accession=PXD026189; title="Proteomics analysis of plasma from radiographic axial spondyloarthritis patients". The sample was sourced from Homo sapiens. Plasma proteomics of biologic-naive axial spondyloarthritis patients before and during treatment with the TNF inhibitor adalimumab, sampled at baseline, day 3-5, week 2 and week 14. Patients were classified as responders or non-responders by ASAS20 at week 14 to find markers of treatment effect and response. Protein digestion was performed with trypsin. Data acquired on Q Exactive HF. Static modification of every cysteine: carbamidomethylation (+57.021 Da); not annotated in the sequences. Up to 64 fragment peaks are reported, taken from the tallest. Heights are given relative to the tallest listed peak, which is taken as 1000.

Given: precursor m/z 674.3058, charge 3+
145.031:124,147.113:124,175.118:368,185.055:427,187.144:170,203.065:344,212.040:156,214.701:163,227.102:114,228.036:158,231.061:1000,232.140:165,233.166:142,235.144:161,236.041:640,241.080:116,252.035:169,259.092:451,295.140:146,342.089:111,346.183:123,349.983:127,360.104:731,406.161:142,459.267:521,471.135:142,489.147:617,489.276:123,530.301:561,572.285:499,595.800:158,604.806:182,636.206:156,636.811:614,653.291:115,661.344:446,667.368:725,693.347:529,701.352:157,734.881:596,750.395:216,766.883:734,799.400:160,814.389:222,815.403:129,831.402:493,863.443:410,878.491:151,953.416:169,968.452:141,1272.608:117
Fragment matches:
175.118  y1
232.140  y2
346.183  y3
459.267  y4
530.301  y5
667.368  y6
814.389  y7
572.285  y10^2+
1272.608  y11
636.811  y11^2+
693.347  y12^2+
766.883  y13^2+
831.402  y14^2+
231.061  b2
360.104  b3
489.147  b4
636.206  b5
750.395  y7-CH4SO
878.491  y8-CH4SO
604.806  y11-CH4SO^2+
734.881  y13-CH4SO^2+
799.400  y14-CH4SO^2+
342.089  b3-H2O
471.135  b4-H2O
203.065  a2
241.080  internal EE-H2O
259.092  internal EE
406.161  internal EEF
Leading candidate: DDEEFIESNKM[Oxidation]HAINGR - 0.99
Mods: oxidation on M11; Intensity explained: 70%; Cleavages seen: 13 of 16; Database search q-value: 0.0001; Source protein: Ceruloplasmin (CP, P00450); Observed mass: 2019.896 Da; Residues the ladder does not order: S8-K10